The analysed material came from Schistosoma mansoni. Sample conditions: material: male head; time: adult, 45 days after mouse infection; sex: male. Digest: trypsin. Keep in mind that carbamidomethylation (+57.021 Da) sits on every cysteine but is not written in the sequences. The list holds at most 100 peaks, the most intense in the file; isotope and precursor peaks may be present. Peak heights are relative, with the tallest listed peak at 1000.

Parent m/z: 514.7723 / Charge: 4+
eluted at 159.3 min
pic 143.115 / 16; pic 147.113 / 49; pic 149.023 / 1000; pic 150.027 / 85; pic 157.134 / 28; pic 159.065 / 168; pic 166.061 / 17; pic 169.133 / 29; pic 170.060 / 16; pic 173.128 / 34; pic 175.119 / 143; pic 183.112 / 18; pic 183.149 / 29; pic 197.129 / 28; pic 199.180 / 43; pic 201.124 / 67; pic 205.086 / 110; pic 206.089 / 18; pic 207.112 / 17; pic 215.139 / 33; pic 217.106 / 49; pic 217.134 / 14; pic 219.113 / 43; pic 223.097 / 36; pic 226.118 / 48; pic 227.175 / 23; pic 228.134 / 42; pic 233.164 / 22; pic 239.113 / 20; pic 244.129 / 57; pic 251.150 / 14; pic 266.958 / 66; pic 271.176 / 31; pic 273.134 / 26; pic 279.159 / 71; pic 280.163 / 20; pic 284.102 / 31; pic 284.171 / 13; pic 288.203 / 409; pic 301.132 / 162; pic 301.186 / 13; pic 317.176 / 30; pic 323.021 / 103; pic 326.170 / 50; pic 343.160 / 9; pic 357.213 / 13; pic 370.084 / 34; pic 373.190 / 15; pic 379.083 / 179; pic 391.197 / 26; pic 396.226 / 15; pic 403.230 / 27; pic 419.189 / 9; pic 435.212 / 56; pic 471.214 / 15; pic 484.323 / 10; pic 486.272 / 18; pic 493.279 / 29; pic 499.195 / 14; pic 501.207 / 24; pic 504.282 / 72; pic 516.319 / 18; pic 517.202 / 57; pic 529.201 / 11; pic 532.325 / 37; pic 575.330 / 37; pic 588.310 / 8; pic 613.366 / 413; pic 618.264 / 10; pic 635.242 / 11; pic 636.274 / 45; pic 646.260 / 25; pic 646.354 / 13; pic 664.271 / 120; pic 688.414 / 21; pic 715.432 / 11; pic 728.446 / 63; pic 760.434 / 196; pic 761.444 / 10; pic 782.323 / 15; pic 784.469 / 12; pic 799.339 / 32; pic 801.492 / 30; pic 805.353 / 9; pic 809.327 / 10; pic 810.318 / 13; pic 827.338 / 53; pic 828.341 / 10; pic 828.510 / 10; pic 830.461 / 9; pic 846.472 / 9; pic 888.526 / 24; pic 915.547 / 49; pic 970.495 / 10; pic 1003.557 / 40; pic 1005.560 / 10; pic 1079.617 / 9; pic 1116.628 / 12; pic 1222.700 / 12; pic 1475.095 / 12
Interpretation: YHTDFYILDKFPLDIR
Match confidence: strong, 90%
Explained intensity: 38%
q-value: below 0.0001
Protein: Aspartate--tRNA ligase, cytoplasmic (G4VJ11)
Organism: Schistosoma mansoni
Residues the ladder does not order: Y1-H2, T3-D4, P12-L13
Fragment matches: 175.119 -> y1, 271.176 -> y2-NH3, 273.134 -> a2, 288.203 -> y2, 301.132 -> b2, 326.170 -> int(PLD), 357.213 -> int(LDK), 391.197 -> int(DKF), 403.230 -> y3, 493.279 -> y8-H2O^2, 499.195 -> b4-H2O, 501.207 -> int(HTDF), 504.282 -> int(LDKF), 517.202 -> b4, 613.366 -> y5, 636.274 -> a5, 646.260 -> b5-H2O, 664.271 -> b5, 760.434 -> y6, 761.444 -> y6 isotope, 799.339 -> a6, 809.327 -> b6-H2O, 827.338 -> b6, 828.341 -> b6 isotope, 888.526 -> y7, 1003.557 -> y8